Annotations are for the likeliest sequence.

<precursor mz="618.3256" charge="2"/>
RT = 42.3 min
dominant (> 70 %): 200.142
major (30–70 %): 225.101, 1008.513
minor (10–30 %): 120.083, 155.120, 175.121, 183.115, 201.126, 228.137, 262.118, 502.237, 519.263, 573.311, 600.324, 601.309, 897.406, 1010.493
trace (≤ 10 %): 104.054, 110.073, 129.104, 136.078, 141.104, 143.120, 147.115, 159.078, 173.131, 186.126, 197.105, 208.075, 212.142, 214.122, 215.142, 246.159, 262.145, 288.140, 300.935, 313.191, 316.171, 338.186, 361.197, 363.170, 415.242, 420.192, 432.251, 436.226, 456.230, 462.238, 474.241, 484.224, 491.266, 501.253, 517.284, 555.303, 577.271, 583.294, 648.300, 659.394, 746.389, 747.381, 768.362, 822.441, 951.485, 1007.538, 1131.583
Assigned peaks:
y(1)	147.115
y(2)	262.145
y(4)	432.251
y(7)	822.441
y(8)	951.485
y(9)	1008.513
b(2)	228.137
b(5)	577.271
y(1)-18	129.104
a(2)	200.142
int. YNLA	462.238
immonium Y	136.078
Assignment: NIGEYNLAVDK
Conf.: 0.99
Mods: none
Molecular formula: C54H86N14O19
Error: +14.0 ppm
Bonds covered: 7 of 10
Precursor neutral mass: 1234.637 Da

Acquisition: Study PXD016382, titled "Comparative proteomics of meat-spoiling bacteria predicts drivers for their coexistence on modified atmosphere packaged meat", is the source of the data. Digestion: trypsin. MS/MS on Q Exactive HF-X, fragmentation by HCD.